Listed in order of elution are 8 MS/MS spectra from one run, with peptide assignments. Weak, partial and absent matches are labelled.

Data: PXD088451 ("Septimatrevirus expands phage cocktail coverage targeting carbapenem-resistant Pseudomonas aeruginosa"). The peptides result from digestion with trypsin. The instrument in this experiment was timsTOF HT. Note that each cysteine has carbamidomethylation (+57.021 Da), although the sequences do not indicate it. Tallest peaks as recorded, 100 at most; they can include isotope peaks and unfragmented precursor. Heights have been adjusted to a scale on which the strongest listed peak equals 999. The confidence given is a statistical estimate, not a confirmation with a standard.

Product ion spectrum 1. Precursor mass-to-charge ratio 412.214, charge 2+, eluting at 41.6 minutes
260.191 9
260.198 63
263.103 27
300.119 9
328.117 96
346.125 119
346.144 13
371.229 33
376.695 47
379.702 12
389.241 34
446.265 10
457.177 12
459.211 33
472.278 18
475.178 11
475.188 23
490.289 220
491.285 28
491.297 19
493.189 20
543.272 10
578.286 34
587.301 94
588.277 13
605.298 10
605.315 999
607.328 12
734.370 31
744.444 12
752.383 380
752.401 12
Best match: AFDTELK
Confidence: 95%
Competing matches: none close
Modified residues: none
Identified fragments:
  260.198 y2
  389.241 y3
  490.289 y4
  605.315 y5
  752.383 y6
  376.695 y6^2+
  371.229 y3-H2O
  472.278 y4-H2O
  587.301 y5-H2O
  734.370 y6-H2O
  263.103 internal FD
  328.117 internal DTE-H2O
  346.125 internal DTE
  459.211 internal DTEL
  491.297 y4 M+1

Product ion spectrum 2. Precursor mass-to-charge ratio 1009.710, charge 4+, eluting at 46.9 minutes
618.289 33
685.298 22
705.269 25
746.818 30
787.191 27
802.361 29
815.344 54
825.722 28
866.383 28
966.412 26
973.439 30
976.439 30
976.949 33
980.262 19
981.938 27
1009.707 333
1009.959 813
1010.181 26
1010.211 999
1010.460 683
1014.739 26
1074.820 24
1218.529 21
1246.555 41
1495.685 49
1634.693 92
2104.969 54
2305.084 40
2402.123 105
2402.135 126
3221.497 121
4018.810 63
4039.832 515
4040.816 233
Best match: no confident match

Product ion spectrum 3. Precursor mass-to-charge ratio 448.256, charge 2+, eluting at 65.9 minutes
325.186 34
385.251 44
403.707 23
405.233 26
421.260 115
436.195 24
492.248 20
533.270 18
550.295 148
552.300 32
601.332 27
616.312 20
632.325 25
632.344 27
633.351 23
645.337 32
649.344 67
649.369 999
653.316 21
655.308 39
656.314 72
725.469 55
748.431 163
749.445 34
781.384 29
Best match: FVVEFVR
Confidence: 90%
Competing matches: none close
Modified residues: none
Identified fragments:
  550.295 y4
  649.369 y5
  325.186 y5^2+
  748.431 y6
  533.270 y4-NH3
  632.344 y5-NH3

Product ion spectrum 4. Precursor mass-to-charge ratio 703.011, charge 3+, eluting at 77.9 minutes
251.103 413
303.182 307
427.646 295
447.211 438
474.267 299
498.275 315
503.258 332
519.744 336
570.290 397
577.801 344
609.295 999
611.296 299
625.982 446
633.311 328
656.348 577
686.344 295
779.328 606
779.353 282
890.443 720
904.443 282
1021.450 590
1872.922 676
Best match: no confident match

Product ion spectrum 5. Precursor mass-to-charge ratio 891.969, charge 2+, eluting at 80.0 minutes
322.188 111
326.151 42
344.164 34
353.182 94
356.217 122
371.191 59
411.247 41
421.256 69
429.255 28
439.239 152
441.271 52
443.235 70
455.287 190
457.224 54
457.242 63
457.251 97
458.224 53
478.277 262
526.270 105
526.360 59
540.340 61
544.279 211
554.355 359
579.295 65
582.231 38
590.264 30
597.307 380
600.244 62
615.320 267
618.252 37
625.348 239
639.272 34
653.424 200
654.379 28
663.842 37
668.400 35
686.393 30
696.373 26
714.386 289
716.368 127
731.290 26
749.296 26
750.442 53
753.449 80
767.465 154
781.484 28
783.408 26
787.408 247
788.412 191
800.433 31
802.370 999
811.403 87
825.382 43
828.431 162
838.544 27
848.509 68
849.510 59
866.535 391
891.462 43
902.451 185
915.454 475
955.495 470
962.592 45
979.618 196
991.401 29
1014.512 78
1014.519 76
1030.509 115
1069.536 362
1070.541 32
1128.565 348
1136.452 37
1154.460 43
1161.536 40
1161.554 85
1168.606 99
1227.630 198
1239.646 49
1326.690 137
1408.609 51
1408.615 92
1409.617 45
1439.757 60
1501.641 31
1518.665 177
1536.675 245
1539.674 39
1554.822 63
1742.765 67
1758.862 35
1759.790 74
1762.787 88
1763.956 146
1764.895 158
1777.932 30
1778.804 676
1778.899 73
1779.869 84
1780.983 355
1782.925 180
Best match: no reliable match

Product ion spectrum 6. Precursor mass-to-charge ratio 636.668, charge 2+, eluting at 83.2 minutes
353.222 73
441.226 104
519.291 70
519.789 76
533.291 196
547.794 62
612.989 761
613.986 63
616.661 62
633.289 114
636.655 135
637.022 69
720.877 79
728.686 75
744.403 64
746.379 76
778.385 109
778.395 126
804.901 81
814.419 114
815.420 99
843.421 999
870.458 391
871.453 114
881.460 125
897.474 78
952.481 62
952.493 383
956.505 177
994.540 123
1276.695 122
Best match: not identified

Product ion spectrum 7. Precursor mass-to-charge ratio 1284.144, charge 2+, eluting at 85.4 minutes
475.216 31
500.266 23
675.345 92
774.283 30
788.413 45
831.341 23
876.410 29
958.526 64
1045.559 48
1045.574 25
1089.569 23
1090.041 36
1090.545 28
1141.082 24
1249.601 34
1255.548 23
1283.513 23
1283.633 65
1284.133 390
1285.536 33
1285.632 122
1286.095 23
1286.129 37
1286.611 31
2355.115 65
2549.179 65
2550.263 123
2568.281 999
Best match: IVTADFDNQGGGLYASGLLSLDGQR
Confidence: 90%
Competing matches: none close
Modified residues: none
Identified fragments:
  475.216 y4
  675.345 y6
  788.413 y7
  958.526 y9
  1045.559 y10
  2355.115 y23
  500.266 b5
  876.410 b8
  1284.133 precursor^2+

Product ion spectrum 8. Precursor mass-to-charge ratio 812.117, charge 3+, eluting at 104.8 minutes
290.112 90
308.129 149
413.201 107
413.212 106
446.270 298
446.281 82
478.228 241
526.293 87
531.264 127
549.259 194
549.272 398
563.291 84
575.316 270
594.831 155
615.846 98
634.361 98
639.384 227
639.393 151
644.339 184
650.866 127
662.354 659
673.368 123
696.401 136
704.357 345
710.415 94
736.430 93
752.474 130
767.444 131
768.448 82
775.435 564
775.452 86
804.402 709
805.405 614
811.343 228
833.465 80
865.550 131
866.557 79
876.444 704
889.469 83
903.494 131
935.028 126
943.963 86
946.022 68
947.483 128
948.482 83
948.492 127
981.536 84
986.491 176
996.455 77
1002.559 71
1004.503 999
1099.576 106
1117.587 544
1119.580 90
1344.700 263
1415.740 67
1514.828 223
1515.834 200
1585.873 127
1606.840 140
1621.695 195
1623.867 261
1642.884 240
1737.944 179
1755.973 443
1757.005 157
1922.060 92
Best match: unassigned